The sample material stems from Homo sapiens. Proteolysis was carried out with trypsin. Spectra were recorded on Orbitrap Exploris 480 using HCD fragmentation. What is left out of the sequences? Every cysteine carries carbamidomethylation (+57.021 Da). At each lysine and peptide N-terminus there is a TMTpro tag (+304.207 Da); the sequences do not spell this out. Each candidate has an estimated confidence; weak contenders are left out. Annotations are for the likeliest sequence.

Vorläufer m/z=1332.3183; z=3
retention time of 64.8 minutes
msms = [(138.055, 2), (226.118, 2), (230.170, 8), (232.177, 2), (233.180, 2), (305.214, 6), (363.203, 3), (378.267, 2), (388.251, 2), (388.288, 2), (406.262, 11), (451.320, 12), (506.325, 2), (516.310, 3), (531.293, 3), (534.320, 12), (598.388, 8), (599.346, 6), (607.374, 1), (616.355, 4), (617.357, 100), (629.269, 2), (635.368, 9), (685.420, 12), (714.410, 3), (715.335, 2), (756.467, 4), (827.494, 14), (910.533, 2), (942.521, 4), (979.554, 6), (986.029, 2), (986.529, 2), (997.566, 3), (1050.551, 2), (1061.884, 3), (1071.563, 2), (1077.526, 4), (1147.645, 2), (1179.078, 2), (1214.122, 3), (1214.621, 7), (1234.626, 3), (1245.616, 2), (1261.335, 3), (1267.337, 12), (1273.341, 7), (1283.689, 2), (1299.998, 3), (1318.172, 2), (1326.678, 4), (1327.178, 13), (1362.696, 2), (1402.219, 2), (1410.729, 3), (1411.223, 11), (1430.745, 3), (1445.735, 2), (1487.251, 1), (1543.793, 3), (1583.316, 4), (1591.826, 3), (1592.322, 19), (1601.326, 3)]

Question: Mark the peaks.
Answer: 451.320 = y(1) | 598.388 = y(2) | 685.420 = y(3) | 827.494 = y(5) | 942.521 = y(6) | 1071.563 = y(7) | 1234.626 = y(8) | 1430.745 = y(10) | 986.029 = y(15) 2+ | 1050.551 = y(16) 2+ | 1214.122 = y(19) 2+ | 1326.678 = y(21) 2+ | 1410.729 = y(23) 2+ | 406.262 = b(1) | 534.320 = b(2) | 715.335 = b(3) | 1318.172 = y(21)-NH3 2+ | 1402.219 = y(23)-NH3 2+ | 1591.826 = y(27)-H3PO4 2+ | 516.310 = b(2)-H2O | 617.357 = b(3)-H3PO4 | 714.410 = b(4)-H3PO4 | 910.533 = b(6)-H3PO4 | 1077.526 = b(7)-H3PO4 | 1245.616 = b(9)-H3PO4 | 378.267 = a(1) | 506.325 = a(2) | 226.118 = int(PQ) | 629.269 = int(PPVS(ph)PA) | 305.214 = whole tag | 986.529 = y(15) 2+ iso1 | 1214.621 = y(19) 2+ iso1 | 1327.178 = y(21) 2+ iso1

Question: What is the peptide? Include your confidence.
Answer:
#1 TQT(ph)PPVS(ph)PAPQPTEERLPSSPVYEDAASFK - 99%

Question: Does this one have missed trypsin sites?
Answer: 1 altogether: after R16.

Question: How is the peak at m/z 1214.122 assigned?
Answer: m/z 1214.122: y(19) 2+, the last 19 residues (PTEERLPSSPVYEDAASFK), charge 2+.